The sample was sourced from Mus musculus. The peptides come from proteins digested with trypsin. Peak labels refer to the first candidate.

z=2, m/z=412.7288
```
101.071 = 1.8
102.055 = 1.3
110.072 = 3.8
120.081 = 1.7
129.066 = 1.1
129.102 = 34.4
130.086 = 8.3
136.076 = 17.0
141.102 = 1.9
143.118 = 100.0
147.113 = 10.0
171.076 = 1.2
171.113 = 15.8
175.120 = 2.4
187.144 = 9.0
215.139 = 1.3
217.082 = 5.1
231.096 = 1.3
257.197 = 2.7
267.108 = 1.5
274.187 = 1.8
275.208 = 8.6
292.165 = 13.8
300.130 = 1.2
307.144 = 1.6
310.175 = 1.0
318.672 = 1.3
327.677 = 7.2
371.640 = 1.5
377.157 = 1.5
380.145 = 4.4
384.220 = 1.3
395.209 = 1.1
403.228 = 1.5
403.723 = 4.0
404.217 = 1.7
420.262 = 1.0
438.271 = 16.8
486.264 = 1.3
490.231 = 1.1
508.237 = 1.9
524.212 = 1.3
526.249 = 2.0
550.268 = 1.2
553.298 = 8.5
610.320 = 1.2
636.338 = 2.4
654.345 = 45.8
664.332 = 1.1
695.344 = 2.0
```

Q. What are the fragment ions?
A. 147.113 (y(1) +K), 275.208 (y(2) +K), 438.271 (y(3) +Y), 553.298 (y(4) +D), 654.345 (y(5) +T), 327.677 (y(5)²⁺), 384.220 (y(6)²⁺ +I), 171.113 (b(2) +GI), 129.102 (y(1)-H2O), 130.086 (y(1)-NH3), 257.197 (y(2)-H2O), 420.262 (y(3)-H2O), 636.338 (y(5)-H2O), 318.672 (y(5)-H2O²⁺), 143.118 (a(2)), 403.723 (precursor-H2O²⁺), 404.217 (precursor-NH3²⁺), 187.144 (internal IT-CO), 215.139 (internal IT), 217.082 (internal TD), 292.165 (internal YK), 380.145 (internal TDY), 508.237 (internal TDYK), 136.076 (Imm-Y)

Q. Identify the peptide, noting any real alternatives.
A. GITDYKK, probability 0.99

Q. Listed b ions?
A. b2.

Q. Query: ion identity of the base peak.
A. The signal at m/z 143.118 corresponds to a(2), namely the first 2 residues (GI), charge 1+, minus CO.

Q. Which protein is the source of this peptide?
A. Voltage-dependent calcium channel subunit alpha-2/delta-1 (Cacna2d1, O08532), residues 329 to 335.